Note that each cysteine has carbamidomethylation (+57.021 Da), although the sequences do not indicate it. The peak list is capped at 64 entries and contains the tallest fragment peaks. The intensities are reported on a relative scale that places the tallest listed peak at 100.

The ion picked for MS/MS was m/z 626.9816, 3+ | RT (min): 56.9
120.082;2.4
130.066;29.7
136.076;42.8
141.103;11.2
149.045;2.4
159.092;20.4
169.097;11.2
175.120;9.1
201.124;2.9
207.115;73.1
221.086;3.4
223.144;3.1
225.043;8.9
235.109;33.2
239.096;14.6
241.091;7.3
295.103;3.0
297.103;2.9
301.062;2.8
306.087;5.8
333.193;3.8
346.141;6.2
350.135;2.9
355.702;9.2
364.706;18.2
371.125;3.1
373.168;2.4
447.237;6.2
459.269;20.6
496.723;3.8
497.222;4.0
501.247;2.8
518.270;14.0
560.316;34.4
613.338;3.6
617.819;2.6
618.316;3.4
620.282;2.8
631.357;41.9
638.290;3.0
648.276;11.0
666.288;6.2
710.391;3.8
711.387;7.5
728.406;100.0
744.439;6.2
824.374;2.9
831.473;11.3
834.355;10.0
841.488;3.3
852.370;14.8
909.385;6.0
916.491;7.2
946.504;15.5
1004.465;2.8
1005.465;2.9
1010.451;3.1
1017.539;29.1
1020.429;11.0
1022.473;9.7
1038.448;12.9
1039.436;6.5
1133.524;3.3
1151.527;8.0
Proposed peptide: EGDVQHWWLPATGAGVR
P(correct): 99%
Modifications: none
Chemical formula: C85H123N25O24
Monoisotopic mass: 1877.9173 Da
Cleavages seen: 8 of 16
Protein: Cyclic beta 1-2 glucan synthetase (BruAb1_0108, Q57FR0)
Taxon: Brucella abortus
Measured neutral mass: 1877.923 Da
Annotation: 175.120 -> y1+ | 459.269 -> y5+ | 560.316 -> y6+ | 631.357 -> y7+ | 728.406 -> y8+ | 364.706 -> y8++ | 841.488 -> y9+ | 666.288 -> b6+ | 852.370 -> b7+ | 1038.448 -> b8+ | 1151.527 -> b9+ | 613.338 -> y7-H2O+ | 710.391 -> y8-H2O+ | 711.387 -> y8-NH3+ | 355.702 -> y8-H2O++ | 648.276 -> b6-H2O+ | 834.355 -> b7-H2O+ | 1020.429 -> b8-H2O+ | 1133.524 -> b9-H2O+ | 638.290 -> a6+ | 824.374 -> a7+ | 1010.451 -> a8+ | 141.103 -> int. PA-CO | 169.097 -> int. PA | 373.168 -> int. WW | 159.092 -> imm W
Another precursor seems to contribute: AYADSIIANWK, 2+, precursor 626.32. Ions: 235.109 -> b2+ | 333.193 -> y2+ | 447.237 -> y3+ | 518.270 -> y4+ | 744.439 -> y6+ | 831.473 -> y7+ | 946.504 -> y8+ | 1017.539 -> y9+

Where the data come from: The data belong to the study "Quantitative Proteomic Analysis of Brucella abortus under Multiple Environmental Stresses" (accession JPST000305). Species sampled: Brucella abortus. Recorded for this sample: strain: 104-M; material: cells. Protein cleavage by trypsin. The measurements were made on Q Exactive.